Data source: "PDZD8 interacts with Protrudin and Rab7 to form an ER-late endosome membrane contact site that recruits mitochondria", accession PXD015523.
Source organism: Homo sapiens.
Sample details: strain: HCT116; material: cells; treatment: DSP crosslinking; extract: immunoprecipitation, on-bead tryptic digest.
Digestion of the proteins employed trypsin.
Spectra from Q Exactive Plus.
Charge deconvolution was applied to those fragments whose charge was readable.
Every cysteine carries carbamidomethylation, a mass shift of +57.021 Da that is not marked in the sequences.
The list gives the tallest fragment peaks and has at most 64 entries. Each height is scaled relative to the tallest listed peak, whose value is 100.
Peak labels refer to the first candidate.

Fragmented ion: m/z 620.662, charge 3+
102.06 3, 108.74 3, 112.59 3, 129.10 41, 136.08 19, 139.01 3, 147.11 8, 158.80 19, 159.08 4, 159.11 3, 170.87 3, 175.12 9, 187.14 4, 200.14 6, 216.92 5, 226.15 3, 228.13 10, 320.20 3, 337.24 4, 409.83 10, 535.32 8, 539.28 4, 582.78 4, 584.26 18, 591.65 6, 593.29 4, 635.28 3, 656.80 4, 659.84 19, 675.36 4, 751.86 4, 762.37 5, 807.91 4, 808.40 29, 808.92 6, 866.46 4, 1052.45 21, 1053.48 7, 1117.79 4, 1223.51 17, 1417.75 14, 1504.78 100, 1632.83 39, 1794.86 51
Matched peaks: 147.11 -> y(1) +K, 675.36 -> y(6), 659.84 -> y(12)^2+, 1417.75 -> y(13) +V, 1504.78 -> y(14) +S, 1632.83 -> y(15) +Q, 866.46 -> y(16)^2+ +V, 228.13 -> b(3) +AGV, 129.10 -> y(1)-18, 807.91 -> y(15)-18^2+, 808.40 -> y(15)-17^2+, 200.14 -> a(3), 102.06 -> imm E
Possible identities:
1) AGVQSVGEKESLEAAKEK	90%
PTMs: none
Explained intensity: 52%
From protein: Zinc finger CCCH domain-containing protein 18 (ZC3H18, Q86VM9)
Position in protein: 169-186
Precursor neutral mass: 1858.964 Da
Residues the ladder does not order: A1-G2, G7-L12, E13-E17